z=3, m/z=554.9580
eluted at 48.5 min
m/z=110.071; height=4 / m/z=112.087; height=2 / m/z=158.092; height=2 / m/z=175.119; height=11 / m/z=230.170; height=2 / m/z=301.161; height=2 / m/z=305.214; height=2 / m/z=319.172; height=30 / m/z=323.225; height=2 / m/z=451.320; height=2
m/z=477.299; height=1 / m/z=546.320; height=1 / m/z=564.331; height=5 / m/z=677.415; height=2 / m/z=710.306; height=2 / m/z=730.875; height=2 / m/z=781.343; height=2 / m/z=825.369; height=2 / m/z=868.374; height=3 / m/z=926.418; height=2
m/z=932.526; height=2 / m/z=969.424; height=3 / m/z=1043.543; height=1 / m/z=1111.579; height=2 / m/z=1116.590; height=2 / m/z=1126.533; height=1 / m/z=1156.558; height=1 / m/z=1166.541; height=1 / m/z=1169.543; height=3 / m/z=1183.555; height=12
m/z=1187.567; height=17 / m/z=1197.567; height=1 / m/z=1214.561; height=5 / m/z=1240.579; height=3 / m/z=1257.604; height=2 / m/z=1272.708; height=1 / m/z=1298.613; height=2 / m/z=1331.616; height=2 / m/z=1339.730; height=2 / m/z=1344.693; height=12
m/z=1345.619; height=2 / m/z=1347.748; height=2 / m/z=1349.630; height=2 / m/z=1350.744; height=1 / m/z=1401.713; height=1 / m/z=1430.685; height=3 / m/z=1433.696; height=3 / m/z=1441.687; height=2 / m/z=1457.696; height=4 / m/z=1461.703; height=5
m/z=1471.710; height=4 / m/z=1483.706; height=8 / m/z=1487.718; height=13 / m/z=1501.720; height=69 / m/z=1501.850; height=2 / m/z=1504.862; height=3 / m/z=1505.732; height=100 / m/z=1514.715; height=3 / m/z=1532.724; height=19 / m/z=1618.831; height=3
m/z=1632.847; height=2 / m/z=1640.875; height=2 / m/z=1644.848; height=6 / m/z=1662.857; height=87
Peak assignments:
  112.087 imm R-NH3
  158.092 y1-NH3
  175.119 y1
  301.161 y3-H2O
  305.214 whole tag
  319.172 y3
  477.299 b2
  546.320 b3-H2O
  564.331 b3
  677.415 b4
  710.306 y7-NH3
  781.343 y8-NH3
  868.374 y9-NH3
  969.424 y10-NH3
  1169.543 y12-NH3
  1240.579 y13-NH3
  1257.604 y13
  1344.693 b11
  1401.713 b12
  1662.857 prec
Best candidate: (+304.21)-TASLTSAASIDGSR with a sodium ion in place of a proton (+21.982 Da) (unlocalised) - 90%
Protein match: Protein NDRG2 (Ndrg2, Q8VBU2); Residues: 330-343

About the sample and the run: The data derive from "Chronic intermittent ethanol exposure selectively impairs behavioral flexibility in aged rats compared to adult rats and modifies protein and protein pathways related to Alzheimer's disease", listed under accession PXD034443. Source organism: Rattus norvegicus. Digestion: trypsin. Which instrument? Q Exactive HF.